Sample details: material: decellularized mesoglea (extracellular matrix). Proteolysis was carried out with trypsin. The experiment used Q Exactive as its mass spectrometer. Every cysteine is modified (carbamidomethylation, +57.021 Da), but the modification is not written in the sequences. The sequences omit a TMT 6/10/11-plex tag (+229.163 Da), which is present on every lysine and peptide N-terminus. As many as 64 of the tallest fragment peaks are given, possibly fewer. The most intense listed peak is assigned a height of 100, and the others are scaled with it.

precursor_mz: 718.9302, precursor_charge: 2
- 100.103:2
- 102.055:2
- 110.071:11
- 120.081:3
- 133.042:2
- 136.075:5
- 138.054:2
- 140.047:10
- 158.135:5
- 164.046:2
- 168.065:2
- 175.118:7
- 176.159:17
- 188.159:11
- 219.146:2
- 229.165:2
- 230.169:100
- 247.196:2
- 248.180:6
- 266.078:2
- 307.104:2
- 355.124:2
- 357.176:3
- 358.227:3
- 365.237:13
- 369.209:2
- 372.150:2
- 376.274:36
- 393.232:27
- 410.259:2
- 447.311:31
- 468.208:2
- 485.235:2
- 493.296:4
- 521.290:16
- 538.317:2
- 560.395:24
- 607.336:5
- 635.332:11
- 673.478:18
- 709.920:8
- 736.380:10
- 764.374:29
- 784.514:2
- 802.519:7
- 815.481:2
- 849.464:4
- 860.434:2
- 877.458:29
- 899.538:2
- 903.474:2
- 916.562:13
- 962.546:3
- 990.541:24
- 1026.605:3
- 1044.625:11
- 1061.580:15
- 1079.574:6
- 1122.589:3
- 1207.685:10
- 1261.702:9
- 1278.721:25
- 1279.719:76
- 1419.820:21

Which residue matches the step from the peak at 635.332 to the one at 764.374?
The gap comes to 129.042. The residue that fits is glutamate (E), residue mass 129.043.

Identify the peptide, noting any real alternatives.
YQNELLAK (confidence 99%)

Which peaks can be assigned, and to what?
| m/z | ion |
|---|---|
| 102.055 | imm E |
| 136.075 | imm Y |
| 230.169 | cleaved tag |
| 357.176 | internal NEL |
| 365.237 | a1 |
| 372.150 | internal QNE |
| 376.274 | y1 |
| 393.232 | b1 |
| 447.311 | y2 |
| 485.235 | internal QNEL |
| 493.296 | a2 |
| 521.290 | b2 |
| 560.395 | y3 |
| 607.336 | a3 |
| 635.332 | b3 |
| 673.478 | y4 |
| 709.920 | precursor-18^2 |
| 736.380 | a4 |
| 764.374 | b4 |
| 784.514 | y5-18 |
| 802.519 | y5 |
| 849.464 | a5 |
| 860.434 | b5-17 |
| 877.458 | b5 |
| 899.538 | y6-17 |
| 916.562 | y6 |
| 962.546 | a6 |
| 990.541 | b6 |
| 1026.605 | y7-18 |
| 1044.625 | y7 |
| 1061.580 | b7 |